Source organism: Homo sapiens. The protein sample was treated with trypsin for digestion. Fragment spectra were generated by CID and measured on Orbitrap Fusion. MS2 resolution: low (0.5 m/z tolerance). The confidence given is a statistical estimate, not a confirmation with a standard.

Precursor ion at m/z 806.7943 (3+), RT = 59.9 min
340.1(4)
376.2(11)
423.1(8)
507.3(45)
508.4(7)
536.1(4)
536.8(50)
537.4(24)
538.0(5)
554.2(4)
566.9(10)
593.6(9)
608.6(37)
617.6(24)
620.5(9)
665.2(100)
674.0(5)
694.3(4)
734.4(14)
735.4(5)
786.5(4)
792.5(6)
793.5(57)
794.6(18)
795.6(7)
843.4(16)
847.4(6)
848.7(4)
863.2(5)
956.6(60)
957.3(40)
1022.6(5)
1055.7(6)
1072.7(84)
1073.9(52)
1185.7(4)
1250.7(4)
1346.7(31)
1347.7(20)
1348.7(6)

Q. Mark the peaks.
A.
376.2 → y1 +K(tmt)
507.3 → y2 +M
620.5 → y3 +I
734.4 → y4 +N
847.4 → y5 +L
1072.7 → y7 +PQ
536.8 → y7++
1185.7 → y8 +L
593.6 → y8++
863.2 → y13++
694.3 → b4
793.5 → b5 +V
566.9 → b8++ +PNQ
617.6 → b9++ +T
1346.7 → b10 +L
674.0 → b10++
786.5 → b12++ +PQ
843.4 → b13++ +L
956.6 → b15++ +NI
1055.7 → y7-NH3
608.6 → b9-H2O++
665.2 → b10-H2O++
508.4 → y2 isotope
735.4 → y4 isotope
794.6 → b5 isotope
1347.7 → b10 isotope

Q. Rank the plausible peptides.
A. (tmt)-MSFVVPNQTLPQLNIMK(tmt) (0.99)

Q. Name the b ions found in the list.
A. b4, b5, b8, b9, b10, b12, b13 and b15.

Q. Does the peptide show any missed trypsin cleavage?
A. Count: 0.